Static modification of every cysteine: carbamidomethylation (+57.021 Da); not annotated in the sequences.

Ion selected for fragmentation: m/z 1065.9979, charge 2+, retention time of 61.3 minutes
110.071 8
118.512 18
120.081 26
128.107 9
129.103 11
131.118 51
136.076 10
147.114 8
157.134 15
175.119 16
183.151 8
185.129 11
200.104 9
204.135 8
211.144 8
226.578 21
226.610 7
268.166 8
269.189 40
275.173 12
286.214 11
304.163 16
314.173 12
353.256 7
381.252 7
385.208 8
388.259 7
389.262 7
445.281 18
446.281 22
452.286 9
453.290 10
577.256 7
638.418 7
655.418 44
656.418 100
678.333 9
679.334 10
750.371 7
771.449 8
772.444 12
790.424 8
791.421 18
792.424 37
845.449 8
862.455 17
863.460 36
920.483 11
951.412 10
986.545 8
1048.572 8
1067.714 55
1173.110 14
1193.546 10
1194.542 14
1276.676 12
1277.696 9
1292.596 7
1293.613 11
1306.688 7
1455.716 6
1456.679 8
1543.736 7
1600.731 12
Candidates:
#1 ALEAFGSYVELTTGDASDER	0.90
Molecular formula: C91H139N23O36
Calculated mass: 2129.9753 Da
Error: +2.8 ppm
Cleavages seen: 9 of 19
Residues whose order the peaks leave open: A1-L2, F5-Y8, E10-L11, T12-D15, A16-D18
Labelled peaks: y1 at 175.12, y2 at 304.16, y5 at 577.26, y9 at 951.41, y11 at 1193.55, y12 at 1292.60, b2 at 185.13, b3 at 314.17, b4 at 385.21, a2 at 157.13, F immonium at 120.08, Y immonium at 136.08, y11 13C at 1194.54

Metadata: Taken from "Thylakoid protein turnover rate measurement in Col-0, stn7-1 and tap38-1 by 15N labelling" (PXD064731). The biological material was derived from Arabidopsis thaliana. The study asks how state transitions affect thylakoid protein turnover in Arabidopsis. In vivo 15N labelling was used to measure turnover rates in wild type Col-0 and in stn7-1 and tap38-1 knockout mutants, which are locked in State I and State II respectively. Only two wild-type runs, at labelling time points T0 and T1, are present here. Experimental condition: strain: Col-0; genotype: wild type; treatment: 15N metabolic labelling. Enzymatic digestion was performed using trypsin. The peptide ions were fragmented by HCD; the mass spectrometer was Orbitrap Exploris 240.